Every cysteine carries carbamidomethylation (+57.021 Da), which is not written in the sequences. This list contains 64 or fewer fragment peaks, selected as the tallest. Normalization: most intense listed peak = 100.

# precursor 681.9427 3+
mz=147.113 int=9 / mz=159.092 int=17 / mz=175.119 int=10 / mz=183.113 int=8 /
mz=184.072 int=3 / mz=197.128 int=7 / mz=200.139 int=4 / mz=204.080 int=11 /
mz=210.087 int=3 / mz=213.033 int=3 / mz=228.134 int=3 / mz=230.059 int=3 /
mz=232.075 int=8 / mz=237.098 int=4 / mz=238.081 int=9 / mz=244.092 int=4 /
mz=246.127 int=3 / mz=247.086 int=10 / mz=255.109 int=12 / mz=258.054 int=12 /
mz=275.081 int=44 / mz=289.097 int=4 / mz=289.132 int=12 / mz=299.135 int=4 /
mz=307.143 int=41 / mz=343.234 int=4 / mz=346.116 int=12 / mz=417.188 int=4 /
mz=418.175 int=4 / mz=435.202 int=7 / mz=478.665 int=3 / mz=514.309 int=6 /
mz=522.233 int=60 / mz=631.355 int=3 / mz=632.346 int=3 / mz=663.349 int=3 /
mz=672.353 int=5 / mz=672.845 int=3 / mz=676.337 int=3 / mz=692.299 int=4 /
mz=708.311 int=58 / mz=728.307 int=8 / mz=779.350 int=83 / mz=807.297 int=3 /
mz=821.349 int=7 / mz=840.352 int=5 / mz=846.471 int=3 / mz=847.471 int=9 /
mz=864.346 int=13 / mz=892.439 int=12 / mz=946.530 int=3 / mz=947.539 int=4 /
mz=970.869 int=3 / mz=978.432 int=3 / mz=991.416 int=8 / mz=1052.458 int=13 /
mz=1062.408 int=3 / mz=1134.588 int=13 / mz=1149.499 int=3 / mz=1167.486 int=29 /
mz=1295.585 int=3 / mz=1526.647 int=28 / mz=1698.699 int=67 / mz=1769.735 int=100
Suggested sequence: NCAGDACKDCIAWSQCK
Assignment confidence: firm, 99%
Other possibilities: none
Modified residues: only the fixed ones | Chemical formula: C80H126N26O29S4 | Intensity explained: 78% | Bond coverage: 15 of 16 | Order not shown by the fragments: N1-C2
Peak identities:
147.11 y1
307.14 y2
435.20 y3
522.23 y4
708.31 y5
779.35 y6
892.44 y7
1052.46 y8
1167.49 y9
1295.59 y10
728.31 y11++
1526.65 y12
821.35 y13++
1698.70 y14
1769.74 y15
275.08 b2
346.12 b3
289.13 y2-H2O
417.19 y3-H2O
418.18 y3-NH3
258.05 b2-NH3
247.09 a2
204.08 int(CA-CO)
232.08 int(CA)
244.09 int(AGD)
289.10 int(QC)
159.09 imm(W)

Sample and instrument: The origin of the sample is Nematostella vectensis. For digestion, trypsin was used. Data were collected on Q Exactive. The peak lists were processed by MaxQuant, which moves fragments of known charge to their 1+ m/z.